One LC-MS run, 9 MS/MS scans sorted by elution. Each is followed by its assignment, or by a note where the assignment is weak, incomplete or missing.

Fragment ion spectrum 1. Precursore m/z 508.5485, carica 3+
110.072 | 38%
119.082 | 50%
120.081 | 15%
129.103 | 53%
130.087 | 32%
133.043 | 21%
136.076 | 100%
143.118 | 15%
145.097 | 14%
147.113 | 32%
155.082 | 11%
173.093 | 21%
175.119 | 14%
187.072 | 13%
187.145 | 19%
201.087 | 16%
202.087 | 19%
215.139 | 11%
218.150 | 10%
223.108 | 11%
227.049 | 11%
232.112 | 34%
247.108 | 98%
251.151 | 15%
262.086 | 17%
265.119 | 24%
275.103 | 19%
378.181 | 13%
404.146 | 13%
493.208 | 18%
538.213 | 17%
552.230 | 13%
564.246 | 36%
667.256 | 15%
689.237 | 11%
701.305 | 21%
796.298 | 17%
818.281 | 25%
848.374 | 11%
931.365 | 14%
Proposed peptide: TC[+57.0215]VADEFHAGC[+57.0215]EK
Reliability: 0.75
Also possible: something unlisted [0.25]
Assignments: imm. H (110.072); imm. F (120.081); y1-18 (129.103); y1-17 (130.087); imm. C(cam) (133.043); y1 (147.113); y4^2 (247.108); b2 (262.086); y4 (493.208); y9-17^2 (538.213); y5 (564.246); y6 (701.305); y7 (848.374)

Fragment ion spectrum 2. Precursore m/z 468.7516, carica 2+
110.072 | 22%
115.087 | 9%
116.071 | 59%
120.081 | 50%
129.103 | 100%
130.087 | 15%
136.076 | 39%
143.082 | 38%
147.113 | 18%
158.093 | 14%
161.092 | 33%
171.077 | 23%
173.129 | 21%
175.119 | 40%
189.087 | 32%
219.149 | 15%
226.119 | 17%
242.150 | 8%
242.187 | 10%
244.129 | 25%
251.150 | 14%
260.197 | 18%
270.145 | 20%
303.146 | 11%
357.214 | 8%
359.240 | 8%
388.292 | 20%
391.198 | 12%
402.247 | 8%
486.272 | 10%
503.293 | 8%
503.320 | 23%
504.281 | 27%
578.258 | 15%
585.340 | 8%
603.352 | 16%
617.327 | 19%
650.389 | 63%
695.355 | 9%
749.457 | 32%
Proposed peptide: RYEEIAR
Reliability: 0.45
Also possible: something unlisted [0.55]
Assignments: imm. Y (136.076); y1-17 (158.093); y1 (175.119); b2-17 (303.146); y3 (359.240); b4 (578.258); y5 (617.327)

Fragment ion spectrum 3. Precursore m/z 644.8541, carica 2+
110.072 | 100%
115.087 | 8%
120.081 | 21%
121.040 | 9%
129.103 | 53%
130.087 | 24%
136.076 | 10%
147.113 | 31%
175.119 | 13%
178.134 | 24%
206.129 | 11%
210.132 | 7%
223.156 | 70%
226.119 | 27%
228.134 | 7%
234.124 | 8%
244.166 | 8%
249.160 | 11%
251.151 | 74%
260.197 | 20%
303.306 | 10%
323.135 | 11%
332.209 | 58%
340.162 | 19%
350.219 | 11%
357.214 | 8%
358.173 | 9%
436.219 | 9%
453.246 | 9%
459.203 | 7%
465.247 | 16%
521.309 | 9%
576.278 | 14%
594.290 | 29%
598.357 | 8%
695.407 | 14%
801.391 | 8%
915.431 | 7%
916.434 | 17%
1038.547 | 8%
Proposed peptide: HLVDEPQN[-17.0265]LIK
Reliability: 0.60
Also possible: HLVDEPQ[-17.0265]NLIK [0.10]; something unlisted [0.30]
The site of the modification is ambiguous.
Assignments (top candidate): imm. H (110.072); y1-18 (129.103); y1-17 (130.087); y1 (147.113); a2 (223.156); PQ internal (226.119); b2 (251.151); y2 (260.197); PQN[-17.0265] internal (323.135); b3-18 (332.209); b3 (350.219); PQN[-17.0265]L internal (436.219); b4 (465.247); b5-18 (576.278); b5 (594.290); y5 (598.357); y6 (695.407); b7-18 (801.391); y9 (1038.547)

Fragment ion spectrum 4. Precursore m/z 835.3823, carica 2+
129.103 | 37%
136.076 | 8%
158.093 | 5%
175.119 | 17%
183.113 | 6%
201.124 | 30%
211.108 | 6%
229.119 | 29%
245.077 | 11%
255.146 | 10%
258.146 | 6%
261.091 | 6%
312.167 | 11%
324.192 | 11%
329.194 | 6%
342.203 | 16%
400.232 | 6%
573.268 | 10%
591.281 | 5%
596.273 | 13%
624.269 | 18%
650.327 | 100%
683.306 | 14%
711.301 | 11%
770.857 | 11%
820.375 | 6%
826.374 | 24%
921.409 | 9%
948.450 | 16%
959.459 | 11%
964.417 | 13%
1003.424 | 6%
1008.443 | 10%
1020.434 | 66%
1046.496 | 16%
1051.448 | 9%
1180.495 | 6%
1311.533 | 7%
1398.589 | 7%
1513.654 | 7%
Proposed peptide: EVLMESPPDYSAGPR and a sodium ion in place of a proton (+21.982 Da), position not fixed by the fragments
Reliability: 0.90
Assignments: imm. Y (136.076); y1-17 (158.093); y1 (175.119); a2 (201.124); b2-18 (211.108); b2 (229.119); y2-17 (255.146); y3-17 (312.167); b3-18 (324.192); y3 (329.194); b3 (342.203); y4 (400.232); a5 (596.273); b5 (624.269); y6 (650.327); a6 (683.306); b6 (711.301); y14^2 (770.857); precursor-18^2 (826.374); y9 (959.459); b9 (1020.434); y10 (1046.496); y11-17 (1180.495); y12-17 (1311.533); b13 (1398.589)

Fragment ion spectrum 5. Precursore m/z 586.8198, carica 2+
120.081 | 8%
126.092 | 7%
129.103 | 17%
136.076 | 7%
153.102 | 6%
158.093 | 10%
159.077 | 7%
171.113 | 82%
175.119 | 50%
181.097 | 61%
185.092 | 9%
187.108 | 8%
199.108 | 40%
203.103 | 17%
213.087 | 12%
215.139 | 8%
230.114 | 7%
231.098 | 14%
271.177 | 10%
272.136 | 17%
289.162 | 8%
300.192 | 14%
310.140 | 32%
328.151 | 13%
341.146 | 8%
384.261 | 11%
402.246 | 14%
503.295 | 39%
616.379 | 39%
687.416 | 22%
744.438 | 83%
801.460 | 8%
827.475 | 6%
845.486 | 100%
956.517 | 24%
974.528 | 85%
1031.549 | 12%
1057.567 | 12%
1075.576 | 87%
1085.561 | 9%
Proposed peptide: PTETGALTLNR
Reliability: 0.99
Explained intensity: 87% | Specificity: one end was not made by the enzyme
Assignments: y1-17 (158.093); TG internal (159.077); a2 (171.113); y1 (175.119); b2-18 (181.097); b2 (199.108); TE-28 internal (203.103); TE-18 internal (213.087); LT internal (215.139); TGA internal (230.114); TE internal (231.098); y2-17 (272.136); y2 (289.162); b3-18 (310.140); b3 (328.151); y3 (402.246); y4 (503.295); y5 (616.379); y6 (687.416); y7 (744.438); y8-18 (827.475); y8 (845.486); y9-18 (956.517); y9 (974.528); y10-18 (1057.567); y10 (1075.576)

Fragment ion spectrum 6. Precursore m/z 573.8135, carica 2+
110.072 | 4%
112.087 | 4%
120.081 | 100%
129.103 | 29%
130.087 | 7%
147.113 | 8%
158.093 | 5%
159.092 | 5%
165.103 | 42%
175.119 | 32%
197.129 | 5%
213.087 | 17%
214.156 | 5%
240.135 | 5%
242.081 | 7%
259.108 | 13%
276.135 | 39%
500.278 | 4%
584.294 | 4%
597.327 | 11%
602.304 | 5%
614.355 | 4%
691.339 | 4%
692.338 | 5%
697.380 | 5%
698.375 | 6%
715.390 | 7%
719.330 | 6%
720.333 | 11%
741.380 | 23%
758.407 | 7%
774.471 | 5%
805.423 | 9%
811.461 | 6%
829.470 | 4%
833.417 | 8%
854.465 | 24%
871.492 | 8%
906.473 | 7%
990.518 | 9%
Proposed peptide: FQLGSPWRR
Reliability: 0.99
Explained intensity: 55% | Specificity: one end was not made by the enzyme
Assignments: imm. R-17 (112.087); imm. F (120.081); y1-17 (158.093); imm. W (159.092); y1 (175.119); b2-17 (259.108); b2 (276.135); y8^2 (500.278); y4-17 (597.327); y4 (614.355); y6-17 (741.380); y6 (758.407); y7-17 (854.465); y7 (871.492)

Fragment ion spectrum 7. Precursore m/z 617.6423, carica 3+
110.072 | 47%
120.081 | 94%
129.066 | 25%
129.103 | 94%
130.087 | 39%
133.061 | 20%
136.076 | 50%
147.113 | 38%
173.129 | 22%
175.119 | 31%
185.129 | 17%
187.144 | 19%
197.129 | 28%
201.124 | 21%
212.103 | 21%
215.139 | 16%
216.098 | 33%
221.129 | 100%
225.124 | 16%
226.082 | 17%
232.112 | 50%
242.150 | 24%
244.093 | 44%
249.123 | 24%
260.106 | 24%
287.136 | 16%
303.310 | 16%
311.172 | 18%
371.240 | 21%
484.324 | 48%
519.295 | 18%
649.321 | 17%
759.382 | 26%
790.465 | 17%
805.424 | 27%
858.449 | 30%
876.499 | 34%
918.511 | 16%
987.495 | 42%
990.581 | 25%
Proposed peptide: C[+57.0215]VSEQSIQLSAQLQMK at M+1
Reliability: 0.40
Also possible: C[+57.0215]VSEQSIQ[+0.9840]LSAQLQMK [0.25]; C[+57.0215]VSEQ[+0.9840]SIQLSAQLQMK [0.20]; something unlisted [0.15]
Deamidation and a 13C precursor both add about 1 Da.
Assignments (top candidate): y1-18 (129.103); y1-17 (130.087); y1 (147.113); a2 (232.112); b2 (260.106); y4 (519.295); y7 (805.424); y8 (918.511)

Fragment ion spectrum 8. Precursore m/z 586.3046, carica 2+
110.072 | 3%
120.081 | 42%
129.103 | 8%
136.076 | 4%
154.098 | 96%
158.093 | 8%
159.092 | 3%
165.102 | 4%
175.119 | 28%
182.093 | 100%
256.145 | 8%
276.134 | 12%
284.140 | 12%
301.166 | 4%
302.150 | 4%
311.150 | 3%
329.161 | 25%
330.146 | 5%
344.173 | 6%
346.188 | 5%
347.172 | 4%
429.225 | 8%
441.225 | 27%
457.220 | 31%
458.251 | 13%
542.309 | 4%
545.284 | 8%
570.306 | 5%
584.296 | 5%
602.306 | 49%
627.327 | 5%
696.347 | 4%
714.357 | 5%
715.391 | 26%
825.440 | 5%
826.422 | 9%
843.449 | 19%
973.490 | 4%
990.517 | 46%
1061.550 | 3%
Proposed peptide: not identified

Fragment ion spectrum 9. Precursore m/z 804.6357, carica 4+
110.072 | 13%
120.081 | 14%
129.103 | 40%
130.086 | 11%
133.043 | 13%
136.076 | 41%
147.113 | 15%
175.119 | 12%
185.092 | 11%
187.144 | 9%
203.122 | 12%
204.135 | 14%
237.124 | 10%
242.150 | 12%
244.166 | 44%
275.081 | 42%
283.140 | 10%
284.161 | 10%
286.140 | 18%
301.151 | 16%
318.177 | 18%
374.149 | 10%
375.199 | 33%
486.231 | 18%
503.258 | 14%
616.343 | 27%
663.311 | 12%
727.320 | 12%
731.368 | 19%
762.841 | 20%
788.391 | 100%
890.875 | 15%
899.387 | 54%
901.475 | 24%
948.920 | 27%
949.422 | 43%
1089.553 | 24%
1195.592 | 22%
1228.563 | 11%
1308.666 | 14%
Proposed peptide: C[+57.0215]NVSSLHTSH[+57.0215]C[+57.0215]LASGEVMVSTLGDLQGNGK
Reliability: 0.20
Also possible: C[+57.0215]NVSSLH[+57.0215]TSHC[+57.0215]LASGEVMVSTLGDLQGNGK [0.20]; something unlisted [0.60]
The site of the modification is ambiguous.
Assignments (top candidate): imm. H (110.072); y1-18 (129.103); y1-17 (130.086); a1 (133.043); y1 (147.113); y2 (204.135); LQ internal (242.150); b2 (275.081); GEV internal (286.140); y3-17 (301.151); y3 (318.177); b3 (374.149); y4 (375.199); y5-17 (486.231); y5 (503.258); y6 (616.343); b12^2 (727.320); y7 (731.368); b13^2 (762.841); y8 (788.391); b16-17^2 (890.875); y9 (901.475); b17^2 (948.920); b17^2 isotope (949.422); y11 (1089.553)

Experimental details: Sample source (organism): Mus musculus. Proteomic comparison of isolated lung alveolar type 2 cells from postnatal day 21 mice. Mice carry the surfactant protein C I73T knock-in mutation, with or without AT2-specific Emc3 deletion, and are compared with controls. The aim is to see how Emc3 loss changes the proteome altered by the mutation. Conditions of this sample: strain: C57BL/6J; material: isolated lung alveolar type 2 cells; genotype: Sftpc I73T knock-in with Emc3 deletion in AT2 cells (I73T/CreERT;Emc3 flox/flox). enzyme=trypsin. Peptides were fragmented with HCD and the spectra were recorded on Q Exactive HF.